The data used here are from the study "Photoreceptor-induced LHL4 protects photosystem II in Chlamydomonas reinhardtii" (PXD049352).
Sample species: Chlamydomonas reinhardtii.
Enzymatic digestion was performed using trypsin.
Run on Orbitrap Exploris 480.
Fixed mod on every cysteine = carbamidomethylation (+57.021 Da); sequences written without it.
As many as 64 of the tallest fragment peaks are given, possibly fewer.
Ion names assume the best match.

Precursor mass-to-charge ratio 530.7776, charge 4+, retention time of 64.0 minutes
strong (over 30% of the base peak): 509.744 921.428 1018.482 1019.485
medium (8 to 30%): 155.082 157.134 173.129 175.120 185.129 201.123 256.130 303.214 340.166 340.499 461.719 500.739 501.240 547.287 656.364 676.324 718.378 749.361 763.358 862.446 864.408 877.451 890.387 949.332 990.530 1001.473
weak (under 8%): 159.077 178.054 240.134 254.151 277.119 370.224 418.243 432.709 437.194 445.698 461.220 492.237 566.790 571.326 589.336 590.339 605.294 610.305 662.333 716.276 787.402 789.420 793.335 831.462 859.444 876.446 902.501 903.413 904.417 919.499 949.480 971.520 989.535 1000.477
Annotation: y2 303.214, y3 418.243, y4 547.287, y5 676.324, y6 763.358, y7 864.408, y7^2 432.709, y8 921.428, y8^2 461.220, y9 1018.482, y9^2 509.744, y9^3 340.166, b2 185.129, b5 589.336, b6 718.378, b7 831.462, b8 902.501, b9 989.535, y8-18 903.413, y9-18 1000.477, y9-18^2 500.739, b5-18 571.326, b9-18 971.520, a2 157.134, internal PG 155.082, internal AS 159.077, internal SL-28 173.129, internal SL 201.123, internal PGT 256.130, internal FE 277.119, y9^3+i 340.499, y8^2+i 461.719, y9+i 1019.485
Suggested sequence: IAEKFELASLPGTSEEDRK
Estimated probability: 99%
Calculated mass: 2119.0797 Da | Intensity explained: 68% | Bonds covered: 14 of 18 | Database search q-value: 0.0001